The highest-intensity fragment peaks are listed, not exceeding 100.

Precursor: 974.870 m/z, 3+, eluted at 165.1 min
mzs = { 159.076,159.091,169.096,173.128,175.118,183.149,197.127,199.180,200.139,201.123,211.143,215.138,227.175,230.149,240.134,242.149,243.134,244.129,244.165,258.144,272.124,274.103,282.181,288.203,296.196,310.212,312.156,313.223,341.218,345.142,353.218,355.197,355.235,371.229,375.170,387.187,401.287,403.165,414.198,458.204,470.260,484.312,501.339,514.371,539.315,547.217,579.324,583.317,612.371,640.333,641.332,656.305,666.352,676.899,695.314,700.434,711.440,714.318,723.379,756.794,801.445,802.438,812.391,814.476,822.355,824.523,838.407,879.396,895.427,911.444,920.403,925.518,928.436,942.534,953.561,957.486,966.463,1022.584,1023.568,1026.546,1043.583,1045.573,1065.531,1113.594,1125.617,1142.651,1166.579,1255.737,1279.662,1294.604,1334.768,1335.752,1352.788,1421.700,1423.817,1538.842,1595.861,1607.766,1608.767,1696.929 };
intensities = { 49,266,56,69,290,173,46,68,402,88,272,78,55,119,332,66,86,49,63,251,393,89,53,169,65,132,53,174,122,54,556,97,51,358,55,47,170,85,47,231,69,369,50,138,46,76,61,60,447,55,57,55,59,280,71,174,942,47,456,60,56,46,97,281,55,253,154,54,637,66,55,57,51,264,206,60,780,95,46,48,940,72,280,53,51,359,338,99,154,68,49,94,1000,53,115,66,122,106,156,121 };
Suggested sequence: [Carbamidomethyl]-VTLLQVLEC[Carbamidomethyl]ITGDAPLVTQNGEIIIR
Assignment confidence: 75%
Precursor neutral mass: 2921.588 Da
Labelled peaks: 1352.788: y12 | 711.440: b6 | 1043.583: y9 | 353.218: b3-H2O | 612.371: b5 | 484.312: b4 | 1142.651: y10 | 371.229: b3 | 240.134: b2-H2O | 175.118: y1 | 814.476: y7 | 676.899: y12²⁺ | 211.143: internal PL | 942.534: y8 | 824.523: b7 | 258.144: b2 | 953.561: b8 | 700.434: y6 | 183.149: internal PL-CO | 401.287: y3 | 288.203: y2 | 514.371: y4 | 310.212: internal PLV | 341.218: internal LQV | 1595.861: y15 | 1696.929: y16 | 230.149: a2 | 1423.817: y13 | 1255.737: y11 | 1335.752: y12-NH3 | 274.103: internal TGD | 201.123: internal VT | 243.134: internal LE | 403.165: internal LEC[Carbamidomethyl] | 215.138: internal TL | 470.260: internal QVLE | 173.128: internal VT-CO | 199.180: internal LL-CO | 1538.842: y14 | 242.149: internal LQ | 169.096: internal AP | 227.175: internal LL | 375.170: internal C[Carbamidomethyl]IT | 345.142: internal TGDA | 1113.594: b9 | 282.181: internal APL | 355.235: internal LLQ | 1125.617: y10-NH3 | 159.076: internal TG | 1334.768: y12-H2O | 387.187: internal ITGD | 414.198: internal NGEI | 539.315: internal PLVTQ | 197.127: internal TL-H2O

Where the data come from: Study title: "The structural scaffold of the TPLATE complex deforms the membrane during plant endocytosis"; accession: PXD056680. The analysed material came from Arabidopsis thaliana. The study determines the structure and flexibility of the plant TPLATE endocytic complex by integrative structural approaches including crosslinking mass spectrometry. The digestion used trypsin.